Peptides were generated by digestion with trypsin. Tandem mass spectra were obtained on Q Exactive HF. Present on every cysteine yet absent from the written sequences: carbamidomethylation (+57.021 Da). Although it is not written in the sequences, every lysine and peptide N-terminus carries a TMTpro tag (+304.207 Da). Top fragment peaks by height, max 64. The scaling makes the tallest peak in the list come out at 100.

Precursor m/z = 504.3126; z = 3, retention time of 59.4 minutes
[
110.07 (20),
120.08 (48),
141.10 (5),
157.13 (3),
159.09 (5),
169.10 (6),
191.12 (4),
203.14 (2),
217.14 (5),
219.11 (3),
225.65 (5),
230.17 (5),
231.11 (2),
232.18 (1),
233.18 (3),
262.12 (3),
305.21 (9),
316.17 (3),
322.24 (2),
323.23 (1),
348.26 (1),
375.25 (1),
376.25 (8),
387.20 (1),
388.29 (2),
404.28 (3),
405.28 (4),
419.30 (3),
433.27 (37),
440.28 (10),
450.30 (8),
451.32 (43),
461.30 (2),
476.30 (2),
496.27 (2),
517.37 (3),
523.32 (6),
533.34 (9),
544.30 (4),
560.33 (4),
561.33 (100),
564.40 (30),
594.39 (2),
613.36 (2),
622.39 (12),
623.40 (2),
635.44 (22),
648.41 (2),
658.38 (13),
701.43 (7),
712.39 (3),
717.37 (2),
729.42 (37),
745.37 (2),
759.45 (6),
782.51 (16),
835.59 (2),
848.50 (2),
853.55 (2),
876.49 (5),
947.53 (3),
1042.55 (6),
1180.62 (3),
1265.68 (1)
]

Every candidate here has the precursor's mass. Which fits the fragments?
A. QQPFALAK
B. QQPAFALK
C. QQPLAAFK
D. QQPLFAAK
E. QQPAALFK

Candidate B. Match counts for b and y ions: 7 for A, 11 for B, 5 for C, 5 for D and 7 for E.

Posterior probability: 99%
Peak identities:
451.32	y(1) +K
564.40	y(2) +L
635.44	y(3) +A
782.51	y(4) +F
853.55	y(5) +A
433.27	b(1) +Q
561.33	b(2) +Q
658.38	b(3) +P
729.42	b(4) +A
876.49	b(5) +F
947.53	b(6) +A
544.30	b(2)-NH3
712.39	b(4)-NH3
405.28	a(1)
533.34	a(2)
701.43	a(4)
848.50	a(5)
141.10	int PA-CO
169.10	int PA
191.12	int AF-CO
219.11	int AF
316.17	int PAF
387.20	int PAFA
120.08	imm(F)
305.21	whole tag